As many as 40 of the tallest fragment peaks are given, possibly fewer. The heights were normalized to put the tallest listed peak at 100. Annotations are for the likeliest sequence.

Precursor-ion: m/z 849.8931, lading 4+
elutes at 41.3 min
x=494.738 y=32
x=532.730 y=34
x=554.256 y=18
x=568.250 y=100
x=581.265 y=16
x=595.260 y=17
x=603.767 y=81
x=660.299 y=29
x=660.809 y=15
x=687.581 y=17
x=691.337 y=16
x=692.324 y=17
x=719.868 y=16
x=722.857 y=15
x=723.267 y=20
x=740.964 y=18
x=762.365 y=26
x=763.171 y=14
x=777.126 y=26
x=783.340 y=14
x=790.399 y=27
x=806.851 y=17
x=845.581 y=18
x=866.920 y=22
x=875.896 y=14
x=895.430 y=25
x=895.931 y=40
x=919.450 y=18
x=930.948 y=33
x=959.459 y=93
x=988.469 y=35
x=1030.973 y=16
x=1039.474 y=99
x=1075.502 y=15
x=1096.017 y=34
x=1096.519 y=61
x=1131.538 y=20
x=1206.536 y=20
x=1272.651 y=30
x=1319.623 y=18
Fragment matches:
| m/z | ion |
|---|---|
| 919.450 | y7 |
| 1272.651 | y10 |
| 866.920 | y15 2+ |
| 895.430 | y16 2+ |
| 930.948 | y17 2+ |
| 959.459 | y18 2+ |
| 1039.474 | y19 2+ |
| 1096.017 | y20 2+ |
| 1131.538 | y21 2+ |
| 692.324 | b6 |
| 532.730 | b9 2+ |
| 568.250 | b10 2+ |
| 1206.536 | b11 |
| 603.767 | b11 2+ |
| 1319.623 | b12 |
| 595.260 | b11-NH3 2+ |
| 895.931 | y16 2+ iso1 |
| 1096.519 | y20 2+ iso1 |
Call: AHHQFAEENAALC(+57.02)GAGTAC(+57.02)GAPQKEPEIEFR
Conf.: 90%
Modifications: carbamidomethylation on C13 and carbamidomethylation on C19 | Elemental formula: C144H218N44O48S2 | Monoisotopic mass: 3395.5412 Da | Backbone bonds with an ion: 11 of 30 | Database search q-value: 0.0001 | Protein's organism: Toxoplasma gondii | Observed mass: 3395.543 Da | Residues whose order the peaks leave open: A1-A6, E7-N9, T17-A21, P22-K24, E25-R31

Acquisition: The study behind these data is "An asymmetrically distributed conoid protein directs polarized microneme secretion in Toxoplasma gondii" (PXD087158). The material is from Toxoplasma gondii ME49. Recorded for this sample: extract: streptavidin enrichment of biotinylated proteins, in-gel tryptic digest. The proteins underwent trypsin digestion.